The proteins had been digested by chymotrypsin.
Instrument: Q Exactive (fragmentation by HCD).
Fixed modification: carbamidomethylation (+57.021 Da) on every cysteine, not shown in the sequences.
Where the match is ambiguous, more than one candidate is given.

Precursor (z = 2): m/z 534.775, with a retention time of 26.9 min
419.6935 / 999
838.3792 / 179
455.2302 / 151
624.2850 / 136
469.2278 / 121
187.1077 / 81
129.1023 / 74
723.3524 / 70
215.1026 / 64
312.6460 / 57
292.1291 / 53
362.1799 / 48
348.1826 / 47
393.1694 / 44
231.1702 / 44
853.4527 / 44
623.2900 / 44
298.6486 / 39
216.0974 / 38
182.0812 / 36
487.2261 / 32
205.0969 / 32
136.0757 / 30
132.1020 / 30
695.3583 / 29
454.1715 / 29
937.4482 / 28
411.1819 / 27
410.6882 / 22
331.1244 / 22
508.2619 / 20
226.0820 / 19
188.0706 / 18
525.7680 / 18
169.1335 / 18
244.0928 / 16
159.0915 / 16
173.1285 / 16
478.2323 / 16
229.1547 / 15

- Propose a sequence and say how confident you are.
  - SQDRHVDVL | 99%

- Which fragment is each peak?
  132.1020 = y(1), 187.1077 = internal VD-CO, 215.1026 = internal VD, 216.0974 = b(2), 231.1702 = y(2), 244.0928 = internal QD, 312.6460 = b(5)^2, 331.1244 = b(3), 362.1799 = b(6)^2, 410.6882 = b(7)-H2O^2, 411.1819 = b(7)-NH3^2, 419.6935 = b(7)^2, 469.2278 = b(8)^2, 487.2261 = b(4), 508.2619 = internal DRHV, 525.7680 = precursor-H2O^2, 624.2850 = b(5), 695.3583 = a(6), 723.3524 = b(6), 838.3792 = b(7), 853.4527 = y(7), 937.4482 = b(8)

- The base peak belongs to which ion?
  m/z 419.6935 is assigned as b(7)^2, that is, the first 7 residues (SQDRHVD), charge 2+.

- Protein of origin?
  Small ribosomal subunit protein mS22 (MRPS22, P82650), residues 220 to 228.

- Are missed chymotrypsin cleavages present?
  No missed cleavages.

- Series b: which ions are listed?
  b2, b3, b4, b5, b6, b7 and b8.